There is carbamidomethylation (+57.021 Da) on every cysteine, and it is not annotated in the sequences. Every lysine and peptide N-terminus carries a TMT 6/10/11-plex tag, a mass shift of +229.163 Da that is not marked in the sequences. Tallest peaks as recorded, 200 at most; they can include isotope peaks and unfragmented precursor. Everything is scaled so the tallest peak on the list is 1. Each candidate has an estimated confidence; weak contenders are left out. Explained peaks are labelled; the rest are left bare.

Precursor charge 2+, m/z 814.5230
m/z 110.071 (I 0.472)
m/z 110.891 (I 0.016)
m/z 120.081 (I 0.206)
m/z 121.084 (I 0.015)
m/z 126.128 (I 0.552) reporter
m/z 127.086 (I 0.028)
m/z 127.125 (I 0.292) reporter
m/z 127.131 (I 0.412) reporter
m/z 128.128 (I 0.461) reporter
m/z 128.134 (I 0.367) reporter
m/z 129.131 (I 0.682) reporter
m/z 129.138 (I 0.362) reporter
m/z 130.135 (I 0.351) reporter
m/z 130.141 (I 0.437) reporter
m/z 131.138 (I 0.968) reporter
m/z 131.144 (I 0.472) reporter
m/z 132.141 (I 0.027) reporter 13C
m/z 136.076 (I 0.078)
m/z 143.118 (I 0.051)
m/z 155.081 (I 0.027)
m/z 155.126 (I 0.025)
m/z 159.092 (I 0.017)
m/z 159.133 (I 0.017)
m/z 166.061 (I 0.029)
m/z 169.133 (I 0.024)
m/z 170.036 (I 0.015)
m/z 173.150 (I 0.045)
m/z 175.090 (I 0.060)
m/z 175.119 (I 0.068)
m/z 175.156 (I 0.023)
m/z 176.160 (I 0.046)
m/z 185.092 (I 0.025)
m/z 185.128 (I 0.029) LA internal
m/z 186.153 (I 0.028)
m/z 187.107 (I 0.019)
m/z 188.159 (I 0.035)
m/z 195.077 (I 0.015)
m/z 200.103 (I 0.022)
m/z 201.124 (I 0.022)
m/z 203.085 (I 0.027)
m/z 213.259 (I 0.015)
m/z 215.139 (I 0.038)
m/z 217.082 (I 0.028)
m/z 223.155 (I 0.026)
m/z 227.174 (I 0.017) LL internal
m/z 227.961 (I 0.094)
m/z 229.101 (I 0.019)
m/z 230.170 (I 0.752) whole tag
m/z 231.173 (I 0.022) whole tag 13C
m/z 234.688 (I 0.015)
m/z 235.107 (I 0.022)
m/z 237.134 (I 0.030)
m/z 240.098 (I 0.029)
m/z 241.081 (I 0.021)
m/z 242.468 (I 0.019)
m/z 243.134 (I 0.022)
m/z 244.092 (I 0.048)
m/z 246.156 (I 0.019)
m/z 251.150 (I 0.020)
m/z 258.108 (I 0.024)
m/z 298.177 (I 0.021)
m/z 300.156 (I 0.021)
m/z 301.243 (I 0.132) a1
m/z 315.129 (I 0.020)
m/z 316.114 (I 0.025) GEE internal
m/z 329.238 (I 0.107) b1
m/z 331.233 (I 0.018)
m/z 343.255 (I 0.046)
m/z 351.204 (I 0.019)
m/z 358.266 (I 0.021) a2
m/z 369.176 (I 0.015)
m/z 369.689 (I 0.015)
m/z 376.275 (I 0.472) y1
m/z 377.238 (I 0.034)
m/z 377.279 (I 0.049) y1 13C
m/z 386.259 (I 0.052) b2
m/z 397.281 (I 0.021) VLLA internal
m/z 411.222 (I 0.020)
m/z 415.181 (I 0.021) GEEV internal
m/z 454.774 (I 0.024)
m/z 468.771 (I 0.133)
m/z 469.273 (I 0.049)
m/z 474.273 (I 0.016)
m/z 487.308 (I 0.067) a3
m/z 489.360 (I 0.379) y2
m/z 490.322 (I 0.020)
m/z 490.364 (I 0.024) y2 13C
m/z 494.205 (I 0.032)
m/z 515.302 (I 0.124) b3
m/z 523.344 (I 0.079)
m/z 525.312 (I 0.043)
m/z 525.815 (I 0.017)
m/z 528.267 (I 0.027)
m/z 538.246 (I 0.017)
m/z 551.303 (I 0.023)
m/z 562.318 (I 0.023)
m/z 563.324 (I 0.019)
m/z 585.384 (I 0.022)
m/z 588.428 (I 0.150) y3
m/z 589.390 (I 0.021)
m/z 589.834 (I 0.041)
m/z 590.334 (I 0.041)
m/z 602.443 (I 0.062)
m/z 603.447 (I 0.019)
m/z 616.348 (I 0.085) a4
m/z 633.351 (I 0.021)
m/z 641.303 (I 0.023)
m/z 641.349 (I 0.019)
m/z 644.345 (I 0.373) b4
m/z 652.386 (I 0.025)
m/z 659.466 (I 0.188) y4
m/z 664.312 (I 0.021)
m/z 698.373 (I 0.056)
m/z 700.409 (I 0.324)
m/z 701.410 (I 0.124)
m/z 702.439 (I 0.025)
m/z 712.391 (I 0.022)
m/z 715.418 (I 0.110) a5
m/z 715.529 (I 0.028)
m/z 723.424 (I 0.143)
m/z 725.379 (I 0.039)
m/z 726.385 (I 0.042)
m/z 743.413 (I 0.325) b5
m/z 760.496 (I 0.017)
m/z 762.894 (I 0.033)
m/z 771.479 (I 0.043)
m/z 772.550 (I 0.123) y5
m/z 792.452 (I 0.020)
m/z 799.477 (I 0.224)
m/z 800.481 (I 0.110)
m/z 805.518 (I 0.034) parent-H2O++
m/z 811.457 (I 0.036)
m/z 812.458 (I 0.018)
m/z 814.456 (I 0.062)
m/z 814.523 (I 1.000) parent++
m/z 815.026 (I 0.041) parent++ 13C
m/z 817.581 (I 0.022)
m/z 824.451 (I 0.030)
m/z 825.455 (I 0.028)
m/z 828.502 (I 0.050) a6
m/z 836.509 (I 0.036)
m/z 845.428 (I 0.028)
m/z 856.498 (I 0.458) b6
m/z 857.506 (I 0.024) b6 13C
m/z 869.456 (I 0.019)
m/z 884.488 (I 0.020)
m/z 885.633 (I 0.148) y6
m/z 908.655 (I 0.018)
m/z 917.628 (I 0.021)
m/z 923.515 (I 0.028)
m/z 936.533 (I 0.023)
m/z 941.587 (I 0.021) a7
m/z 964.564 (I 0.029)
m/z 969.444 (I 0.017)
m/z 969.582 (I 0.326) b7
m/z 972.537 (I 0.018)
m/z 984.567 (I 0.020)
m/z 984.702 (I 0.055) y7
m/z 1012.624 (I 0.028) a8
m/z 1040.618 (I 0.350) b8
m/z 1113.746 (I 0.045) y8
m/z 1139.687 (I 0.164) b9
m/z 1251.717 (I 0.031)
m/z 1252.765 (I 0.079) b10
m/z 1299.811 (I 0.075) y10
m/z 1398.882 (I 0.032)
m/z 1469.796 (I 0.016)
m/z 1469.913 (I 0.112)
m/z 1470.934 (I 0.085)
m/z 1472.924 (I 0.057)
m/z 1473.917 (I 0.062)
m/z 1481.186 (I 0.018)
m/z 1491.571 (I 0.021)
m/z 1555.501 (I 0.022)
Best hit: VGEEVLLAVIK (99%)
Molecular formula: C70[13C]8H136N14[15N]2O20 | Monoisotopic mass: 1627.0326 Da | Precursor mass error: -0.7 ppm | Bonds covered: 10 of 10 | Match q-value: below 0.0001 | Source protein: Phospholipase A2 activating protein homolog (Plap, Q9GUB1) | Location: 564-574 | Species: Drosophila melanogaster | Measured neutral mass: 1627.031 Da | Residues the ladder does not order: none

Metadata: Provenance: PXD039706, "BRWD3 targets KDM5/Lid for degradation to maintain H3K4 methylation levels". Biological source: Drosophila melanogaster. Protein digestion was performed with trypsin. The measurements used Orbitrap Fusion as the mass spectrometer and HCD for fragmentation.